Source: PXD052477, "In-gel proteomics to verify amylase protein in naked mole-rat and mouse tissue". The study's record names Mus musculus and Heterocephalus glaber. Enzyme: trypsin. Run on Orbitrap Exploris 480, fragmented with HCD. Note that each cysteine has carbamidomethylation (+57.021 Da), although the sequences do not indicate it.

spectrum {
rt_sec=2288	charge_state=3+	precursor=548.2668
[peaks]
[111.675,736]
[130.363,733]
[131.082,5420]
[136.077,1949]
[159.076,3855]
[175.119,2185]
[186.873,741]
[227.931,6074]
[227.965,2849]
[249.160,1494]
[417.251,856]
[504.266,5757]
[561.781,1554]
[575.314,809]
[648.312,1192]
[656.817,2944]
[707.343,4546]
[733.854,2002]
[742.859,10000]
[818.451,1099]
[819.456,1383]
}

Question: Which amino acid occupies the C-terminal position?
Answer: Arginine (R).

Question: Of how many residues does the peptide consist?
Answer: Residues: 14.

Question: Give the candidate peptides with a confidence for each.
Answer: SAATW(kyn)DERFSALER (confidence 90%)

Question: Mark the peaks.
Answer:
- 131.082: a2
- 159.076: b2
- 175.119: y1
- 504.266: y8++
- 561.781: y9++
- 575.314: y5
- 656.817: y10++
- 707.343: y11++
- 733.854: y12-H2O++
- 742.859: y12++

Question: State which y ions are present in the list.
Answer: y1, y5, y8, y9, y10, y11 and y12.

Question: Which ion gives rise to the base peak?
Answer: That peak, m/z 742.859, is y12++: the last 12 residues (ATWDERFSALER), charge 2+.

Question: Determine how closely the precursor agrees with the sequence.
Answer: Using the theoretical m/z of 548.2655, one obtains an error of +2.4 ppm.

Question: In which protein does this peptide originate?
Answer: Spectrin beta chain, non-erythrocytic 1 (Sptbn1, Q62261, Mus musculus), residues 2065 to 2078; the same sequence is also encoded elsewhere (other genes: 2).